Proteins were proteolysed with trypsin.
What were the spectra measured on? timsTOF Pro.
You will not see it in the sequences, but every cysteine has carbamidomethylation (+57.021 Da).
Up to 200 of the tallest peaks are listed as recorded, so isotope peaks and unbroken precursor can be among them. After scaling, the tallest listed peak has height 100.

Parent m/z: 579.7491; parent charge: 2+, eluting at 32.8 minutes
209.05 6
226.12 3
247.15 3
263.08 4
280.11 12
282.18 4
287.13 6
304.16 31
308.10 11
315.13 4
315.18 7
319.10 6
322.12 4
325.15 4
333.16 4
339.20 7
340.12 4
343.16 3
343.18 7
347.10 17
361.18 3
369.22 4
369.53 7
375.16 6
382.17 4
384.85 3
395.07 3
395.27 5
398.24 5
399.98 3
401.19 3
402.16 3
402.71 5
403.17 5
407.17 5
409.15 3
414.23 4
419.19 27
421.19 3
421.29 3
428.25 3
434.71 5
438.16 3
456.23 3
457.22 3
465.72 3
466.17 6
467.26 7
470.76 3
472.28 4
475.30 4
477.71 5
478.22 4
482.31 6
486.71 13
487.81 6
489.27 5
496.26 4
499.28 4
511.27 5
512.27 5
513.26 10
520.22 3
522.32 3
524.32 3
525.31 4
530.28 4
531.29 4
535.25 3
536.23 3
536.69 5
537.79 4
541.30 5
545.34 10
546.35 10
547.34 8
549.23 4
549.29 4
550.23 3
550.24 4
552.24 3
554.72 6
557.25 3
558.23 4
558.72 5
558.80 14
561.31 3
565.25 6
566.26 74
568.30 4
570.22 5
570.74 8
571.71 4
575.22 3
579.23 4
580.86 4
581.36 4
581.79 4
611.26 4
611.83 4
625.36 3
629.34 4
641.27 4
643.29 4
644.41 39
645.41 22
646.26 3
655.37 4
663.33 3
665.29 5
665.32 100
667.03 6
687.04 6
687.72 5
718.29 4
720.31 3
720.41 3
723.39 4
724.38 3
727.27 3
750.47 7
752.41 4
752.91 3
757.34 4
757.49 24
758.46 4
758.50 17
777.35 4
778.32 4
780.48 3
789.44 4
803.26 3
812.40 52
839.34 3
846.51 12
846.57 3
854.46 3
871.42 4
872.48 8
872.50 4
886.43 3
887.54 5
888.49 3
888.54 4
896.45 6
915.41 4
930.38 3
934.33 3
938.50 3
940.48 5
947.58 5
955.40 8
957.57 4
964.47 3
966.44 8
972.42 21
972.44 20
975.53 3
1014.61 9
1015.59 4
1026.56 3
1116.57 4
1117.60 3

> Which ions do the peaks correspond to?
* 304.16 = y2 +ER
* 419.19 = y3 +D
* 566.26 = y4 +F
* 665.32 = y5 +V
* 333.16 = y5++
* 812.40 = y6 +F
* 972.42 = y7 +C
* 486.71 = y7++
* 347.10 = b3 +GEC
* 287.13 = y2-NH3
* 402.16 = y3-NH3
* 549.23 = y4-NH3
* 955.40 = y7-NH3
* 477.71 = y7-H2O++
* 575.22 = b5-H2O
* 319.10 = a3
* 570.74 = precursor-H2O++
* 280.11 = internal CF-CO
* 308.10 = internal CF
* 407.17 = internal CFV
* 478.22 = y7-H2O++ isotope

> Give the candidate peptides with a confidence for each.
GECFVFDER - 99%
Likely also present: AAGAEIVTVAVR (2+, m/z 578.84): b6 513.26, y5 545.34, y6 644.41, y7 757.49, y9 957.57